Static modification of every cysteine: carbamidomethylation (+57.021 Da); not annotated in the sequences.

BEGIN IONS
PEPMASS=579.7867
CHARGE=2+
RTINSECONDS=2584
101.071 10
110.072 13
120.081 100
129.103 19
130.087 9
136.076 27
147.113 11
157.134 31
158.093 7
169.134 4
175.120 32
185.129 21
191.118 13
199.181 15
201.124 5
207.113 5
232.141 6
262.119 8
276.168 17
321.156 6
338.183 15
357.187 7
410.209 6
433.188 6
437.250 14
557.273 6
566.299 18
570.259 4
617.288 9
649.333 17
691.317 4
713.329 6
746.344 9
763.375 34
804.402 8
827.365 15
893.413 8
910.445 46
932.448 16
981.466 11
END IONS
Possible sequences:
1. LAFNM[Oxidation]EVYR (confidence 0.99)
Formula: C52H79N13O15S
Theoretical neutral mass: 1157.5539 Da
Intensity explained: 64%
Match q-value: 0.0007
Protein match: Acetate kinase (ackA, A0AA87TG05)
Observed mass: 1157.559 Da
Order not fixed by the main ion series: L1-A2
Peaks accounted for: 120.08 (imm. F) | 136.08 (imm. Y) | 157.13 (a2) | 158.09 (y1-NH3) | 175.12 (y1) | 185.13 (b2) | 262.12 (internal FN) | 321.16 (y2-NH3) | 338.18 (y2) | 437.25 (y3) | 566.30 (y4) | 649.33 (y5-CH4SO) | 713.33 (y5) | 763.38 (y6-CH4SO) | 827.37 (y6) | 910.45 (y7-CH4SO)

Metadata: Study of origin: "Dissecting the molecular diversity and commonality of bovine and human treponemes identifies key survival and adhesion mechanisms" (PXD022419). Experimental condition: organism: Treponema sp. T19; material: cell pellet. Enzymatic digestion was performed using trypsin. Acquisition instrument: Q Exactive.